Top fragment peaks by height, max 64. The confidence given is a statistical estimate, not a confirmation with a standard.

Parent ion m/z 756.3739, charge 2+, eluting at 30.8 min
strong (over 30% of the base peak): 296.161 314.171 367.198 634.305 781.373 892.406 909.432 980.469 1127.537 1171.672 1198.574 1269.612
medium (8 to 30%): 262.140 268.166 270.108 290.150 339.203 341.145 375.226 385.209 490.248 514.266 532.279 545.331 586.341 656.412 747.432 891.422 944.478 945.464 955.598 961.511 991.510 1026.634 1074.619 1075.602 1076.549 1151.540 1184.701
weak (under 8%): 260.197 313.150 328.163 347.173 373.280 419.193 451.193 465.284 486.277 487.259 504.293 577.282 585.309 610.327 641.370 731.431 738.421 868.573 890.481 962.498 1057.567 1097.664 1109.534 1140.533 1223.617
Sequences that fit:
- ELAAFAQFGSDLDK (99%)
Theoretical neutral mass: 1510.7304 Da | Error: +1.9 ppm | Intensity explained: 61% | Bond coverage: 11 of 13 | Species: Myxococcus xanthus | Observed mass: 1510.733 Da | Residues the ladder does not order: E1-L2, D13-K14
Marked peaks:
262.140  y2
290.150  internal AAF
296.161  b3-H2O
314.171  b3
347.173  internal FAQ
367.198  b4-H2O
375.226  y3
385.209  b4
490.248  y4
514.266  b5-H2O
532.279  b5
577.282  y5
585.309  b6-H2O
634.305  y6
781.373  y7
891.422  y8-H2O
892.406  y8-NH3
909.432  y8
980.469  y9
1109.534  y10-H2O
1127.537  y10
1198.574  y11
1269.612  y12

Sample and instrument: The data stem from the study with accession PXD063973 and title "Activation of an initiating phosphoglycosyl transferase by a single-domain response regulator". Species: Myxococcus xanthus DK 1622. Recorded for this sample: strain: DK1622 background; material: cells. The enzyme used for digestion was trypsin. The fragmentation method was HCD, and the measurements were made on Orbitrap Exploris 480.